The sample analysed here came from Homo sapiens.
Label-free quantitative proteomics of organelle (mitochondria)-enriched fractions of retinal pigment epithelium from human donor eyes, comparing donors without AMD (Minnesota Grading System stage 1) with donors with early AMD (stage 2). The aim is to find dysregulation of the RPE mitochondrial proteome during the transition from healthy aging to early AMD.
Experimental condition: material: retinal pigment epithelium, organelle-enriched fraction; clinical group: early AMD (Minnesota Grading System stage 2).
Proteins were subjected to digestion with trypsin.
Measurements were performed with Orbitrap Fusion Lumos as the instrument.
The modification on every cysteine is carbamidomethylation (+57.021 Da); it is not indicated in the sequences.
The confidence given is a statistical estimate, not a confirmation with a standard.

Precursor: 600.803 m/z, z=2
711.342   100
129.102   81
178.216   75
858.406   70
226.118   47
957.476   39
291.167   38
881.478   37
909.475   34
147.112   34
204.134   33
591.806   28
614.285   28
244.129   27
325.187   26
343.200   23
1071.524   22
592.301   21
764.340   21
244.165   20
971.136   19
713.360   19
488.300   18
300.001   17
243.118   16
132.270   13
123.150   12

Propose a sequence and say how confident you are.
#1 DKVFPHNESK, probability 0.99

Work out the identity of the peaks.
129.102 (y1-H2O), 147.112 (y1), 226.118 (b2-H2O), 244.129 (b2), 325.187 (b3-H2O), 343.200 (b3), 591.806 (precursor-H2O 2+), 592.301 (precursor-NH3 2+), 614.285 (y5), 711.342 (y6), 858.406 (y7), 957.476 (y8)

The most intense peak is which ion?
m/z 711.342 is assigned as y6, that is, the last 6 residues (PHNESK), charge 1+.

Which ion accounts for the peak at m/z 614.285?
Ion y5 is the peak at m/z 614.285: the last 5 residues (HNESK), charge 1+.

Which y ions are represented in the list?
y1, y5, y6, y7 and y8.

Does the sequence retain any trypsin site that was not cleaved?
Cleavage was missed after K2, for a total of 1.